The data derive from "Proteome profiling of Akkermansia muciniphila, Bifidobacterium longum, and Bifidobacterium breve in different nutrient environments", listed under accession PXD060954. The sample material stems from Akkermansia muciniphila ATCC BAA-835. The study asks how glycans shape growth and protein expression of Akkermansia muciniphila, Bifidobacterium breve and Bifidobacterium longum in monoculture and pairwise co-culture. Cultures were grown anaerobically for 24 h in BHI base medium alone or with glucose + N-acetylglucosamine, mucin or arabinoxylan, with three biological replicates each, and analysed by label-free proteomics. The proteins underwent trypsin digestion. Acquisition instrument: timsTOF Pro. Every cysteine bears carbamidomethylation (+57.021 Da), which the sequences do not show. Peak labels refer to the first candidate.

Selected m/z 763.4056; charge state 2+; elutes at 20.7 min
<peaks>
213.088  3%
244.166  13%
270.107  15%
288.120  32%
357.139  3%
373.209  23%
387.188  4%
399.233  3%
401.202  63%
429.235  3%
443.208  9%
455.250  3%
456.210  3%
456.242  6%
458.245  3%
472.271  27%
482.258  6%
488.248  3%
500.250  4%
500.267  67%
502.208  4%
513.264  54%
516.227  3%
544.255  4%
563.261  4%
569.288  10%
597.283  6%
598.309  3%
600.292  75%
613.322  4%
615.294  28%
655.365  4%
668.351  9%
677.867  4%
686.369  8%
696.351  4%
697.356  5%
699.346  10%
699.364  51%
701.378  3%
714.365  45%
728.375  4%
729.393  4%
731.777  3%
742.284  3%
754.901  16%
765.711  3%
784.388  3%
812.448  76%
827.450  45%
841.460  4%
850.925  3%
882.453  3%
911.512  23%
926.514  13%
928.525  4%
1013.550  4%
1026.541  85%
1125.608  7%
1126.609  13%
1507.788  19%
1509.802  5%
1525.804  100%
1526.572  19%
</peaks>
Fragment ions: 244.17 -> y2 +PK, 456.24 -> y4 +PD, 513.26 -> y5 +G, 600.29 -> y6 +S, 699.36 -> y7 +V, 812.45 -> y8 +I, 911.51 -> y9 +V, 1026.54 -> y10 +D, 1125.61 -> y11 +V, 288.12 -> b3 +ATD, 401.20 -> b4 +L, 500.27 -> b5 +V, 615.29 -> b6 +D, 714.37 -> b7 +V, 827.45 -> b8 +I, 926.51 -> b9 +V, 1013.55 -> b10 +S, 668.35 -> y13-H2O^2, 270.11 -> b3-H2O, 482.26 -> b5-H2O, 597.28 -> b6-H2O, 696.35 -> b7-H2O, 373.21 -> a4, 472.27 -> a5, 686.37 -> a7, 754.90 -> precursor-NH3^2, 1525.80 -> precursor, 357.14 -> int(SGPD), 429.24 -> int(TDLV), 443.21 -> int(DLVD)
Assignment: ATDLVDVIVSGPDPK
Confidence in the match: high, 99%
Alternative assignments: none in contention
PTMs: none; Chemical formula: C67H112N16O24; Calculated monoisotopic mass: 1524.8035 Da; Precursor error: -4.5 ppm; Bonds covered: 10 of 14; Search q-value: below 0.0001; Protein match: Capsular exopolysaccharide family (Amuc_1413, B2UKW3); Position in protein: 133-147; Taxon: Akkermansia muciniphila; Order not fixed by the main ion series: A1-D3, P12-D13, P14-K15